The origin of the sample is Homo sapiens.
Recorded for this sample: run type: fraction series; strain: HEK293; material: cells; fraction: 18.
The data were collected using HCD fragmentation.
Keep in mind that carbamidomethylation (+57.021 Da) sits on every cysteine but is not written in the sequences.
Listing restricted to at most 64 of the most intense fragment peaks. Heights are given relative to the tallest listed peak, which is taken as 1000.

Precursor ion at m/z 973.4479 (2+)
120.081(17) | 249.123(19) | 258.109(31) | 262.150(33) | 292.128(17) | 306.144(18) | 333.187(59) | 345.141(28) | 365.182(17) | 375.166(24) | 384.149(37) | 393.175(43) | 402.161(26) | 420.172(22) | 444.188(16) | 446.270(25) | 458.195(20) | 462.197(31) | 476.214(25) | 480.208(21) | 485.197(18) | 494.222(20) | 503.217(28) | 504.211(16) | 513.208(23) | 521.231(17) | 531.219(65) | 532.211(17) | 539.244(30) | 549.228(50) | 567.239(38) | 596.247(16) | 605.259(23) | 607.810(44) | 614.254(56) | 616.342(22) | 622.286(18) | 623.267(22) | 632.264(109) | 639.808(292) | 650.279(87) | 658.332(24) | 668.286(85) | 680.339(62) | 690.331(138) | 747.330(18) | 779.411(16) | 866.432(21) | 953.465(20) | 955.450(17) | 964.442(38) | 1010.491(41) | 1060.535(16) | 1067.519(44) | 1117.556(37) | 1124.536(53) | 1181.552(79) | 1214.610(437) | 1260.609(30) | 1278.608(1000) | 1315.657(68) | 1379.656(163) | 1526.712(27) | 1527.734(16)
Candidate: SSTSGFTPGGGGSSVSM[Oxidation]IASR
How sure: 0.99
Modifications: oxidation on M17 | Formula: C78H128N24O32S | Theoretical neutral mass: 1944.8847 Da | Bond coverage: 14 of 20 | Protein: Nuclear autoantigenic sperm protein (NASP, P49321) | Location: 677-697
Matched peaks: y14 at 1278.608 | y14-64 at 1214.610 | y14^2+ at 639.808 | y15 at 1379.656 | y15^2+ at 690.331 | b7-18 at 650.279 | b7 at 668.286 | y13 at 1181.552 | y15-64 at 1315.657 | y6 at 680.339 | y3 at 333.187 | y12 at 1124.536 | b6-18 at 549.228 | y11 at 1067.519 | y14-64^2+ at 607.810 | int. TSGF at 393.175 | y10 at 1010.491 | parent-18^2+ at 964.442 | b6 at 567.239 | y13-64 at 1117.556 | y2 at 262.150 | b3-18 at 258.109 | a6 at 539.244 | b4-18 at 345.141 | y16 at 1526.712 | b5-18 at 402.161 | y4 at 446.270 | y15-64^2+ at 658.332 | y6-64 at 616.342 | b5 at 420.172 | y8 at 866.432 | y9 at 953.465 | int. FT at 249.123 | b8-18 at 747.330 | int. GFT at 306.144 | int. SGF at 292.128 | imm F at 120.081 | y12-64 at 1060.535 | y7 at 779.411